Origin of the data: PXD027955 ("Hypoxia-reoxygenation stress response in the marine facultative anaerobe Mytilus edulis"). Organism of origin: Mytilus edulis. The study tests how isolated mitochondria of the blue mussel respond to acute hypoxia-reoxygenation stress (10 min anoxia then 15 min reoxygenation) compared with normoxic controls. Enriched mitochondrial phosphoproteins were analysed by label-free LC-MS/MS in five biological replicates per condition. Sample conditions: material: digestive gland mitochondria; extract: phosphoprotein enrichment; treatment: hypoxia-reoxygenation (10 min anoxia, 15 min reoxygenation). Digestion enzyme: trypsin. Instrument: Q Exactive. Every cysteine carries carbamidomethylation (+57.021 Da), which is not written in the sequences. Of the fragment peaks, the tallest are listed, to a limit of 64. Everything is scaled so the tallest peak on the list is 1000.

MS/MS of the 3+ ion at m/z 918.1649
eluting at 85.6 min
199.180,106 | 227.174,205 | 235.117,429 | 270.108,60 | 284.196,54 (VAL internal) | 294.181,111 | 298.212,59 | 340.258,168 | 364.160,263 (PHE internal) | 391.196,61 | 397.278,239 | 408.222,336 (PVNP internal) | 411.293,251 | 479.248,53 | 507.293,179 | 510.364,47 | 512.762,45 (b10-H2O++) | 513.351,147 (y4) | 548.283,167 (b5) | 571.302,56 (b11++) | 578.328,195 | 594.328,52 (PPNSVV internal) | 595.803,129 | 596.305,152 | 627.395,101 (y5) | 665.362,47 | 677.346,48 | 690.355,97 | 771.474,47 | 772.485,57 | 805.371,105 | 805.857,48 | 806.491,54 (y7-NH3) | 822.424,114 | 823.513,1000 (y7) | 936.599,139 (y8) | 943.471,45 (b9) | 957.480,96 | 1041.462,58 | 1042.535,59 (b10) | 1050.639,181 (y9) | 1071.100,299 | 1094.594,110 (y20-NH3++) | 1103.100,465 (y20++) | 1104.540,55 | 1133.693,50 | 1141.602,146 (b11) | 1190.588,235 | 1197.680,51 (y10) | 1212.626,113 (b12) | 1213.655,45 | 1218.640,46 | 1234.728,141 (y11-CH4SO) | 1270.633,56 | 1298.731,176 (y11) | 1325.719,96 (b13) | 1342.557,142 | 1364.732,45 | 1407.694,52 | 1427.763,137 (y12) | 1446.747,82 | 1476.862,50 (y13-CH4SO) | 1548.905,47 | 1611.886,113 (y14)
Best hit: LAPHEPPNSVVALETM[Oxidation]NLPVNPIKR
Chance of being right: 99%
PTMs: oxidation on M16
Formula: C122H202N34O36S
Monoisotopic mass: 2751.4742 Da
Intensity explained: 50%
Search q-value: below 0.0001
Measured neutral mass: 2751.473 Da
Residues whose order the peaks leave open: L1-E5, P6-S9, P19-V20, P22-R25